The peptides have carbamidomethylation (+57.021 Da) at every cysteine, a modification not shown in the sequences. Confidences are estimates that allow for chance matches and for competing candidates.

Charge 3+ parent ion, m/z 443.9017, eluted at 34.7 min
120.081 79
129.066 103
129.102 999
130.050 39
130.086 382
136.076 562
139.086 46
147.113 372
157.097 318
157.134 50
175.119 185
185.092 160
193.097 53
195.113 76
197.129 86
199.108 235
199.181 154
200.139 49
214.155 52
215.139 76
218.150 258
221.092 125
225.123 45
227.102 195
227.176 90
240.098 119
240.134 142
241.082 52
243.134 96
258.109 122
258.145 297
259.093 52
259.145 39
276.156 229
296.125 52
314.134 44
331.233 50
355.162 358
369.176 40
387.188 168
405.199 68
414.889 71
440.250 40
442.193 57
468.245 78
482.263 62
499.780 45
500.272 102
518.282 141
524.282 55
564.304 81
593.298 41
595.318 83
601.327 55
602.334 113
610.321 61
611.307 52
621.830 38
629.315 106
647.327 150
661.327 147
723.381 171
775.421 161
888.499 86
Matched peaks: [(147.11, "y1"), (276.16, "y2"), (405.20, "y3"), (518.28, "y4"), (647.33, "y5"), (775.42, "y6"), (888.50, "y7"), (621.83, "y10 2+"), (414.89, "y10 3+"), (185.09, "b2"), (314.13, "b3"), (442.19, "b4"), (129.10, "y1-H2O"), (130.09, "y1-NH3"), (258.15, "y2-H2O"), (387.19, "y3-H2O"), (500.27, "y4-H2O"), (629.32, "y5-H2O"), (499.78, "y8-H2O 2+"), (564.30, "y9-H2O 2+"), (296.13, "b3-H2O"), (157.10, "a2"), (355.16, "internal PEQ"), (468.25, "internal PEQI")]
Best hit: SPEQIKELEEK (confidence 99%)
Formula: C57H96N14O22
Matched intensity: 52%
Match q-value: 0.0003
Observed mass: 1328.683 Da

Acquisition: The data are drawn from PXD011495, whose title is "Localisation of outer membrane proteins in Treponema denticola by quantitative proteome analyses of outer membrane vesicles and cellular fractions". The sample was sourced from Treponema denticola ATCC 35405. The sample: strain: ATCC 35405. The digestion used trypsin. Spectra were acquired by HCD fragmentation; the instrument was Q Exactive.